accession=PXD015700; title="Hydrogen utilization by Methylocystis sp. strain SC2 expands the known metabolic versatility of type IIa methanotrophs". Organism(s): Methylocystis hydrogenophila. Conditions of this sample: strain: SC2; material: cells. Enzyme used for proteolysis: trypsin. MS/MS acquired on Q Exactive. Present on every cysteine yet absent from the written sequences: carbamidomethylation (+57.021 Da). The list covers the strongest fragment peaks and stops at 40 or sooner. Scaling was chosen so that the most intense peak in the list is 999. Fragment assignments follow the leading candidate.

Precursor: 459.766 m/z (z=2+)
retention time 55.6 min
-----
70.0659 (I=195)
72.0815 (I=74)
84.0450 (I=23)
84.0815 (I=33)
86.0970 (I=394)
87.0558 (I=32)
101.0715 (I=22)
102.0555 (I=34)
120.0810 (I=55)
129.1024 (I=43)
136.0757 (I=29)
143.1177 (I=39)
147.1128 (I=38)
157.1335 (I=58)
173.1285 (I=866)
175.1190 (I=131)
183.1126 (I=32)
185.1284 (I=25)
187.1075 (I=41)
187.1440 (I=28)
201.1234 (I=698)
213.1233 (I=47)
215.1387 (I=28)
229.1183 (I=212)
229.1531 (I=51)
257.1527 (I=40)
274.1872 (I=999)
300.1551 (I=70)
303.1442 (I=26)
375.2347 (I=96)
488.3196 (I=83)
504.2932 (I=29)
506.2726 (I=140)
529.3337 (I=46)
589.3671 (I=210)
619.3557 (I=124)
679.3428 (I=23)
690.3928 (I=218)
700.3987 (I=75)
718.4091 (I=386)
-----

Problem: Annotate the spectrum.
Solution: 175.1190 [y1 +R]; 375.2347 [y3 +SL]; 488.3196 [y4 +L]; 589.3671 [y5 +T]; 718.4091 [y6 +E]; 201.1234 [b2 +SL]; 700.3987 [y6-H2O]; 183.1126 [b2-H2O]; 173.1285 [a2]; 187.1440 [int. TL-CO]; 215.1387 [int. TL]; 84.0450 [imm E-H2O]; 86.0970 [imm L/I]; 102.0555 [imm E]

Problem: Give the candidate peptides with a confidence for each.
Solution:
#1 SLETLSLR (prob. 99%)

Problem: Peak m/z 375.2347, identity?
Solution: m/z 375.2347 is labelled y3, which refers to the last 3 residues (SLR), charge 1+.

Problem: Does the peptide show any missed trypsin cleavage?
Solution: No missed sites.

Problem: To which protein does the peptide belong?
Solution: Methionine gamma-lyase (mdeA, A0A9W6GSU9, Methylocystis echinoides), residues 285 to 292 (shared; other genes: 2).

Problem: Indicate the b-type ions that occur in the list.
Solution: b2.